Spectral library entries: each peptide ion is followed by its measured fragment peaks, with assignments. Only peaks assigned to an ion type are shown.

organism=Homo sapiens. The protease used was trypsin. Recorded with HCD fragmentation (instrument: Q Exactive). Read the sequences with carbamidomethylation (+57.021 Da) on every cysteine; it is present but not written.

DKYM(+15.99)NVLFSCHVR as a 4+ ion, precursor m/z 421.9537
110.071 : 24 (imm. H)
120.081 : 100 (imm. F)
133.043 : 8 (imm. C(cam))
136.075 : 56 (imm. Y)
175.119 : 30 (y1)
207.112 : 10 (int(FS-CO))
226.118 : 8 (b2-H2O)
233.164 : 28 (int(LF-CO))
235.107 : 6 (int(FS))
244.128 : 6 (b2)
261.158 : 8 (int(LF))
274.186 : 10 (y2)
286.141 : 12 (y4(2+))
329.659 : 48 (y5(2+))
403.190 : 48 (y6(2+))
407.192 : 9 (b3)
411.245 : 17 (y3)
425.148 : 5 (int(YM(+15.99)N))
459.730 : 13 (y7(2+))
554.223 : 14 (b4)
571.274 : 15 (y4)
651.243 : 9 (b5-NH3)
658.302 : 71 (y5)
668.270 : 17 (b5)
805.377 : 16 (y6)
Certainty: 99%